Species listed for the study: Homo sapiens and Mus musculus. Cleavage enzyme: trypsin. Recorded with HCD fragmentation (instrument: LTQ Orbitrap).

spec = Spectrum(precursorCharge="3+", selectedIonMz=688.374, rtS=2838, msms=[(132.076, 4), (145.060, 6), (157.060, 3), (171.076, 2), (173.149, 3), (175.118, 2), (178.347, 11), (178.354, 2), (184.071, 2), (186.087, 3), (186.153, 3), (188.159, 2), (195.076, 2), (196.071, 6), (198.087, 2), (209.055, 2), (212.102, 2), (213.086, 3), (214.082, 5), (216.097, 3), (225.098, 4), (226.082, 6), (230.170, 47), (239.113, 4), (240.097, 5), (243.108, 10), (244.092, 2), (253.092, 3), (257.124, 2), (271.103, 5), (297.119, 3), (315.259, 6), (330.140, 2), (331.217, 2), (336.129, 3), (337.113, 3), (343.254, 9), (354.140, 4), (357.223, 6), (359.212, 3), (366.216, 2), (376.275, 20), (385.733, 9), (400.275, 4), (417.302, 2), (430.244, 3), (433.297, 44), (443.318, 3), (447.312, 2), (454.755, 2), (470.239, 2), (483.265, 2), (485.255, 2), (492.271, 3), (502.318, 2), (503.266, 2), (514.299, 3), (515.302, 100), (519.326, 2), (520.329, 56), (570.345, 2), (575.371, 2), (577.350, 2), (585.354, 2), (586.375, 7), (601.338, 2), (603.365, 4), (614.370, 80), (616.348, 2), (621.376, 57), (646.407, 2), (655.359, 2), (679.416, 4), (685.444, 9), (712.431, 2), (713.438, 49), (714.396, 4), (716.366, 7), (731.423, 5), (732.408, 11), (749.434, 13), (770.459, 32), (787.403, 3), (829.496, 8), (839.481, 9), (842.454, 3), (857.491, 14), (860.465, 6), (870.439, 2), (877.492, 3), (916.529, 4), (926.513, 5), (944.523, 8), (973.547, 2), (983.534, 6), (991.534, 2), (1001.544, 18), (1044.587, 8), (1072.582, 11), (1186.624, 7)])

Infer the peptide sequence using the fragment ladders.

The 3+ precursor ion, m/z 688.374, has neutral mass 2062.100 Da.

y ions, from the C-terminus, starting at water plus a proton (19.018):
y1 376.275: +357.257 = K(+229.16)
y2 433.297: +57.022 = G
y3 520.329: +87.032 = S
y4 621.376: +101.047 = T
y5 749.434: +128.058 = Q
y6 877.492: +128.058 = Q
y7 991.534: +114.042 = N
From the end of the y ladder to the whole peptide (MH+): 1071.57 = an unassigned stretch

b ions: N-terminus first, starting mass one proton (1.007):
b1 343.254: +342.247 = L/I with the terminal +229.16
b2 400.275: +57.021 = G
b3 515.302: +115.027 = D
b4 614.370: +99.068 = V
b5 713.438: +99.068 = V
b6 770.459: +57.021 = G
b7 857.491: +87.032 = S
b8 944.523: +87.032 = S
b9 1001.544: +57.021 = G
b10 1072.582: +71.038 = A
b11 1186.624: +114.042 = N

The matched sequence, (+229.16)-IGDVVGSSGANQQTSGK(+229.16), has a theoretical mass of 2062.106 Da. Caveat: nothing in these steps tells L from I.

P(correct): 99%
Annotation:
- 376.275: y1
- 433.297: y2
- 520.329: y3
- 621.376: y4
- 749.434: y5
- 877.492: y6
- 991.534: y7
- 343.254: b1
- 400.275: b2
- 515.302: b3
- 614.370: b4
- 713.438: b5
- 770.459: b6
- 857.491: b7
- 944.523: b8
- 1001.544: b9
- 1072.582: b10
- 1186.624: b11
- 502.318: y3-H2O
- 603.365: y4-H2O
- 731.423: y5-H2O
- 732.408: y5-NH3
- 366.216: y5-H2O²⁺
- 860.465: y6-NH3
- 430.244: y6-H2O²⁺
- 716.366: y13-H2O²⁺
- 839.481: b7-H2O
- 926.513: b8-H2O
- 983.534: b9-H2O
- 315.259: a1
- 586.375: a4
- 685.444: a5
- 829.496: a7
- 916.529: a8
- 973.547: a9
- 1044.587: a10
- 145.060: int GS
- 186.087: int AN
- 198.087: int SGA-H2O
- 216.097: int SGA
- 243.108: int NQ
- 257.124: int QQ
- 330.140: int SGAN
- 230.170: cleaved tag